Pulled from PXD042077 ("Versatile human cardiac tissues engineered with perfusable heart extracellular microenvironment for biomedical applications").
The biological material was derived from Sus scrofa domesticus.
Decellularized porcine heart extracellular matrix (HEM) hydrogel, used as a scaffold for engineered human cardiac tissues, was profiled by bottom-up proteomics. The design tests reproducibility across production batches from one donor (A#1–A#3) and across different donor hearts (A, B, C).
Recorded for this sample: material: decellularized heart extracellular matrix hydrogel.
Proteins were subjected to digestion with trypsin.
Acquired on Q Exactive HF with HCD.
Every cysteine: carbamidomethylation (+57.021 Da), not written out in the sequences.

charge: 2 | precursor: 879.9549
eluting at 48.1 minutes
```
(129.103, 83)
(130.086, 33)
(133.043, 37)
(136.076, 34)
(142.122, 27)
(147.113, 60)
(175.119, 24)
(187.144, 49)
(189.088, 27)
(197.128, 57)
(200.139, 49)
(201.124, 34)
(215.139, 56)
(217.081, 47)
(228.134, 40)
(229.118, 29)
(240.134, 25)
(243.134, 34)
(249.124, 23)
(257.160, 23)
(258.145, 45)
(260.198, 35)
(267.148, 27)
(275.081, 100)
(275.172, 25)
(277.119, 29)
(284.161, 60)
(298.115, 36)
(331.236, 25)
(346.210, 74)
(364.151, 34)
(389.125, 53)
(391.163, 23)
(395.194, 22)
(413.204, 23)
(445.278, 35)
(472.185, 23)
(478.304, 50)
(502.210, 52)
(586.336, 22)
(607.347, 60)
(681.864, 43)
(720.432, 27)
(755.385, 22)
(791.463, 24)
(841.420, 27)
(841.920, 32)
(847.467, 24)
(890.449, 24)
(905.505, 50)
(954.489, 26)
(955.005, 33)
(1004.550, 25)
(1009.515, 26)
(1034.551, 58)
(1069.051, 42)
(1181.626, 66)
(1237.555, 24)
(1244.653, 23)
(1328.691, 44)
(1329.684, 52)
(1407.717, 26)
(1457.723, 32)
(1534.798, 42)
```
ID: LTSEFFENALEFAIK (99%)
Formula: C83H123N17O25 | Theoretical neutral mass: 1757.8876 Da | Mass error: +4.3 ppm | Share of listed intensity explained: 41% | Observed mass: 1757.895 Da | Order taken from the database: L1-T2
Marked peaks:
```
(129.103, 83) <y1-H2O>
(130.086, 33) <y1-NH3>
(133.043, 37) <unknown>
(136.076, 34) <unknown>
(142.122, 27) <unknown>
(147.113, 60) <y1>
(175.119, 24) <unknown>
(187.144, 49) <a2>
(189.088, 27) <unknown>
(197.128, 57) <b2-H2O>
(200.139, 49) <unknown>
(201.124, 34) <unknown>
(215.139, 56) <b2>
(217.081, 47) <unknown>
(228.134, 40) <unknown>
(229.118, 29) <unknown>
(240.134, 25) <unknown>
(243.134, 34) <unknown>
(249.124, 23) <unknown>
(257.160, 23) <unknown>
(258.145, 45) <unknown>
(260.198, 35) <y2>
(267.148, 27) <unknown>
(275.081, 100) <unknown>
(275.172, 25) <unknown>
(277.119, 29) <unknown>
(284.161, 60) <b3-H2O>
(298.115, 36) <unknown>
(331.236, 25) <y3>
(346.210, 74) <unknown>
(364.151, 34) <internal-SEF>
(389.125, 53) <unknown>
(391.163, 23) <internal-FEN>
(395.194, 22) <unknown>
(413.204, 23) <b4-H2O>
(445.278, 35) <unknown>
(472.185, 23) <unknown>
(478.304, 50) <y4>
(502.210, 52) <unknown>
(586.336, 22) <unknown>
(607.347, 60) <y5>
(681.864, 43) <unknown>
(720.432, 27) <y6>
(755.385, 22) <unknown>
(791.463, 24) <y7>
(841.420, 27) <unknown>
(841.920, 32) <unknown>
(847.467, 24) <unknown>
(890.449, 24) <unknown>
(905.505, 50) <y8>
(954.489, 26) <unknown>
(955.005, 33) <unknown>
(1004.550, 25) <unknown>
(1009.515, 26) <unknown>
(1034.551, 58) <y9>
(1069.051, 42) <unknown>
(1181.626, 66) <y10>
(1237.555, 24) <unknown>
(1244.653, 23) <unknown>
(1328.691, 44) <y11>
(1329.684, 52) <y11 13C>
(1407.717, 26) <unknown>
(1457.723, 32) <y12>
(1534.798, 42) <unknown>
```